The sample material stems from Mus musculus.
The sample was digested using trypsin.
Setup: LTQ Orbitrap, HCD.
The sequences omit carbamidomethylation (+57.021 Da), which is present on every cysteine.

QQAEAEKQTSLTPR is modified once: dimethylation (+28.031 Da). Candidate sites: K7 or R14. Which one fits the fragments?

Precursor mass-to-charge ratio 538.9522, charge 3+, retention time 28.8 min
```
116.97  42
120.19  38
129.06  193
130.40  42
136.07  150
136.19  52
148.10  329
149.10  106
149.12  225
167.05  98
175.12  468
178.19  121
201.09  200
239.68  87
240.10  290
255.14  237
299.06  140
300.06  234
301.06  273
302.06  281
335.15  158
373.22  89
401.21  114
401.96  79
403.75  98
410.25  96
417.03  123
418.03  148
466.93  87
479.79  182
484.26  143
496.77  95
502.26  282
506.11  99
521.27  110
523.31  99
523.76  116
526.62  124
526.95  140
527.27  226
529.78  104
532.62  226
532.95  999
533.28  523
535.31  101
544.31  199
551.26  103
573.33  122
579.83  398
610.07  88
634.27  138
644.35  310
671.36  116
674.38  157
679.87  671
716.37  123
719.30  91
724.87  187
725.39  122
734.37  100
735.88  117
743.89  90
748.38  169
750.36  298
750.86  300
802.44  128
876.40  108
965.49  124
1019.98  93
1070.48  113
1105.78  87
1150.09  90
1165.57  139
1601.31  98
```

Evidence: y1 at 175.12, y6 at 674.38 and y7 at 802.44. Fits K7. Does not fit R14. The modification is on K7: QQAEAEK[Dimethyl]QTSLTPR.

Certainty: highly likely
Annotation: 175.12: y1; 373.22: y3; 573.33: y5; 674.38: y6; 802.44: y7; 479.79: y8²⁺; 544.31: y9²⁺; 579.83: y10²⁺; 644.35: y11²⁺; 679.87: y12²⁺; 743.89: y13²⁺; 255.14: y2-NH3; 535.31: y9-H2O²⁺; 671.36: y12-NH3²⁺; 240.10: b2-NH3; 532.95: precursor-H2O³⁺; 533.28: precursor-NH3³⁺